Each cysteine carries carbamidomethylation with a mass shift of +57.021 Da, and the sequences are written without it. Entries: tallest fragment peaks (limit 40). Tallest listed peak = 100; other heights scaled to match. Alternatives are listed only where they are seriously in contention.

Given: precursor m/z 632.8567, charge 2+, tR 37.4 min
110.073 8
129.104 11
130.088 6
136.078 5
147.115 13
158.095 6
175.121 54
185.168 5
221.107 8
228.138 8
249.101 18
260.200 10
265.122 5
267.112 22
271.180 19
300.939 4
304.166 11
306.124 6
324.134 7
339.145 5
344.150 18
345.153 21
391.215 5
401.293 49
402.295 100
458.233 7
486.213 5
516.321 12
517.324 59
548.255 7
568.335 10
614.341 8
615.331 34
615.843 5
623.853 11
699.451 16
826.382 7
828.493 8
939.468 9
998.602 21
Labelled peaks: 147.115 y1+, 260.200 y2+, 699.451 y6+, 828.493 y7+, 998.602 y9+, 568.335 y10++, 267.112 b2+, 324.134 b3+, 129.104 y1-H2O+, 130.088 y1-NH3+, 249.101 b2-H2O+, 306.124 b3-H2O+, 548.255 b5-H2O+, 623.853 precursor-H2O++, 110.073 imm H
Top candidate: EHGIEPQTIIK
Conf.: confident
Precursor error: +13.1 ppm
Matched intensity: 27%
Protein: UvrABC system protein B (uvrB, A0A2R8A0T5)
Protein's organism: Carnobacterium divergens
Precursor neutral mass: 1263.699 Da
Order not fixed by the main ion series: P6-I9

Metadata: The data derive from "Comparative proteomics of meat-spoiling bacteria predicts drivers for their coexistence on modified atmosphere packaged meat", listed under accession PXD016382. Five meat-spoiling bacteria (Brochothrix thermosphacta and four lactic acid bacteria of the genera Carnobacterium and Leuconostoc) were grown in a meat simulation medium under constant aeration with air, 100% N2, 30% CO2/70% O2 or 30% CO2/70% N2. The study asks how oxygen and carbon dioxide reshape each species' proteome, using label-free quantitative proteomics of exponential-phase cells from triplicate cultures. Experimental condition: material: bacterial cells; medium: meat simulation medium; time: exponential growth phase. enzyme=trypsin. Data were collected with HCD fragmentation on Q Exactive HF-X.